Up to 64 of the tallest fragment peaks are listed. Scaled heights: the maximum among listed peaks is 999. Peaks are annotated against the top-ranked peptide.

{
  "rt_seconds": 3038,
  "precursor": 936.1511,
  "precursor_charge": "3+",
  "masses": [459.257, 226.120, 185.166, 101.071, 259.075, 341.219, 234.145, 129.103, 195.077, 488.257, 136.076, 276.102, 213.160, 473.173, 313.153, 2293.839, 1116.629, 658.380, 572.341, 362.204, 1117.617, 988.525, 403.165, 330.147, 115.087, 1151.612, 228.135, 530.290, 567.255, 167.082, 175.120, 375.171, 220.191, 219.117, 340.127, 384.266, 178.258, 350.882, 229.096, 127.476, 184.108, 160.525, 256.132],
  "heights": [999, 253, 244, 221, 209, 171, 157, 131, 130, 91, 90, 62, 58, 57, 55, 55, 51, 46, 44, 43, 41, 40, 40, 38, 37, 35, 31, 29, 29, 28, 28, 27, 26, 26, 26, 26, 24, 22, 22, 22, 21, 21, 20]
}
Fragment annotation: 234.145 -> y2, 362.204 -> y3, 459.257 -> y4, 572.341 -> y5, 988.525 -> y9, 1116.629 -> y10, 213.160 -> b2, 341.219 -> b3, 488.257 -> b4, 129.103 -> y1-H2O, 185.166 -> a2, 226.120 -> internal PQ, 228.135 -> internal VQ, 229.096 -> internal GGN, 276.102 -> internal QM(ox), 313.153 -> internal PQS, 375.171 -> internal VQM(ox), 101.071 -> Q immonium, 136.076 -> Y immonium
Peptide: LVQM(ox)VDYQGGNVEQIKDTSLLPQSK (confidence 90%)
PTMs: oxidation on M4
Chemical formula: C121H200N32O42S
Calculated mass: 2805.4219 Da
Precursor mass error: +3.4 ppm
Matched intensity: 73%
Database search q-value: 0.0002
Protein: thymidine phosphorylase (FUT82_12420, A0AAE6IV10)
Location: 309-333
Neutral mass: 2805.431 Da
Residues whose order the peaks leave open: L1-V2, V5-I15, D17-L20, S24-K25

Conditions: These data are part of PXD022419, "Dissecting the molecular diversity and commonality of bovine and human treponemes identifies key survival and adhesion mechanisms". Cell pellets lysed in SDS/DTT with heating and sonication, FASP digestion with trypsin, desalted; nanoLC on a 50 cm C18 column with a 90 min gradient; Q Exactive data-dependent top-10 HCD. Sample conditions: material: cell pellet. Digestion: trypsin. These spectra were measured on Q Exactive.